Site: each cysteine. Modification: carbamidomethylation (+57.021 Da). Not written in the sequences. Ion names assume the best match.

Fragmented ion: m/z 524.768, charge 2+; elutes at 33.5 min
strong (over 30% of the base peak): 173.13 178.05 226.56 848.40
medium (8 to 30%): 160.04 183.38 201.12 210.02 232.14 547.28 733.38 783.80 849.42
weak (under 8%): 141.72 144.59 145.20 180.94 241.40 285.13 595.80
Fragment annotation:
173.13	a_2
201.12	b_2
232.14	y_2
547.28	y_5
733.38	y_7
Likeliest peptide: TVDSVLSDGR
Estimated probability: 90%
Mods: none; Molecular formula: C42H73N13O18; Share of listed intensity explained: 30%; Bond coverage: 4 of 9; Source protein: dTDP-4-amino-4,6-dideoxygalactose transaminase (SAMN02745226_01755, A0A1M7T9U2); Location: 21-30; Measured neutral mass: 1047.521 Da

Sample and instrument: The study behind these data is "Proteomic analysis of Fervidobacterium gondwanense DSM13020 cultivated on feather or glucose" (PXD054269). Sample species: Fervidobacterium gondwanense DSM 13020. Recorded for this sample: strain: DSM 13020; genome: CP126501. Proteins were cut into peptides with trypsin. The instrument used was Orbitrap Exploris 480.